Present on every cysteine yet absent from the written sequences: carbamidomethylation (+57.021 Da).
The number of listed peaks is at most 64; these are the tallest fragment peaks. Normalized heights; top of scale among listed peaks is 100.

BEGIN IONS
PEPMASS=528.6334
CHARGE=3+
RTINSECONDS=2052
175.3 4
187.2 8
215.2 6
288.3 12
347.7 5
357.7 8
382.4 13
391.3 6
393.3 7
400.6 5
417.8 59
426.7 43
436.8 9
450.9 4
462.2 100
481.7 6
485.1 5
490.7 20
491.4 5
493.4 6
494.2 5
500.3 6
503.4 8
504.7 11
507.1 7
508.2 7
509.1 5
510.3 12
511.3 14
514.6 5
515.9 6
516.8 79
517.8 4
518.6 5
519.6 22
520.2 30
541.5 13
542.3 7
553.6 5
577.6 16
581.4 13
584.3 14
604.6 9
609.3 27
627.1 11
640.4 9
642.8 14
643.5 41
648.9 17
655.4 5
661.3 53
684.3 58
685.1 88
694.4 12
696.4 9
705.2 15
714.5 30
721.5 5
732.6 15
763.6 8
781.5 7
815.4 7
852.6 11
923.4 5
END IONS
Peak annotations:
175.3 → y1+
288.3 → y2+
347.7 → b6++
382.4 → b7-H2O++
391.3 → b7++
417.8 → b8-H2O++
426.7 → b8++
436.8 → y9-H2O++
462.2 → b9++
490.7 → b10++
503.4 → y4+
541.5 → b11++
581.4 → b5+
604.6 → y5+
648.9 → b13++
661.3 → y6+
694.4 → b6+
696.4 → b14-H2O++
714.5 → y14++
732.6 → y7+
763.6 → b7-H2O+
781.5 → b7+
852.6 → b8+
Possible identities:
1. RDVPILSAAGTNTIR, 99%
Modified residues: none
Formula: C67H118N22O22
Precursor error: -0.5 ppm
Matched intensity: 44%
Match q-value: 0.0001
Stretches of unproven order: D2-I5, N12-T13

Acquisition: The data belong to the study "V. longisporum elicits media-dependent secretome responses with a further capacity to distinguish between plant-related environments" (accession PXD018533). The analysed material came from Verticillium longisporum. Sample conditions: strain: Vl43; material: culture supernatant (exoproteome); medium: simulated xylem medium; time: 4 days in test medium after 4 days pre-culture. The peptides come from proteins digested with trypsin. Instrument and fragmentation method: LTQ Orbitrap Velos, CID. The fragment scans are low resolution (about ±0.5 m/z).